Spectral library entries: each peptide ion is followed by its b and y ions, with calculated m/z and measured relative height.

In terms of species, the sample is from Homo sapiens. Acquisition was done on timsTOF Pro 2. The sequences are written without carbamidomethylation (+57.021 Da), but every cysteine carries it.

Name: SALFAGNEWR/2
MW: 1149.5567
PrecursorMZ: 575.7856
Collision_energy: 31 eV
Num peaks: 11
272.160 24 b3+
361.198 22 y2+
419.229 22 b4+
490.241 28 y3+
490.266 28 b5+
604.284 14 y4+
661.305 57 y5+
661.330 11 b7+
732.342 100 y6+
879.411 69 y7+
992.495 16 y8+

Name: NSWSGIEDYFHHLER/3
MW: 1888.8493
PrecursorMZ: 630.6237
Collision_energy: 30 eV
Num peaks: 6
417.246 68 y3+
554.305 100 y4+
691.363 93 y5+
751.855 21 y12++
844.894 88 y13++
1001.495 77 y7+

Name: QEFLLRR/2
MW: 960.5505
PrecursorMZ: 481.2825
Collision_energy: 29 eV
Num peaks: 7
331.220 41 y2+
405.177 42 b3+
444.304 27 y3+
557.388 36 y4+
631.345 44 b5+
704.457 100 y5+
833.499 46 y6+

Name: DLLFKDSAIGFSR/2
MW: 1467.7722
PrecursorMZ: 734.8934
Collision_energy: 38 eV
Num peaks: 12
229.118 44 b2+
342.202 30 b3+
489.271 35 b4+
579.325 52 y5+
650.362 30 y6+
732.393 53 b6+
737.394 61 y7+
819.425 35 b7+
852.421 100 y8+
980.516 25 y9+
1127.584 53 y10+
1240.668 41 y11+

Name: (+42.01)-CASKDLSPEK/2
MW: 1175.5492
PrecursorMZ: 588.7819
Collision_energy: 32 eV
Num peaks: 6
373.208 71 y3+
460.240 100 y4+
573.324 50 y5+
604.240 53 b5+
688.351 64 y6+
717.324 49 b6+

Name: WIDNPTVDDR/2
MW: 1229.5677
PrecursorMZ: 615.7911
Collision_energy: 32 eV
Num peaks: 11
290.146 81 y2+
300.171 77 b2+
405.173 91 y3+
415.198 73 b3+
605.289 100 y5+
702.342 29 y6+
816.385 65 y7+
931.412 82 y8+
941.436 29 b8+
1044.496 35 y9+
1056.463 55 b9+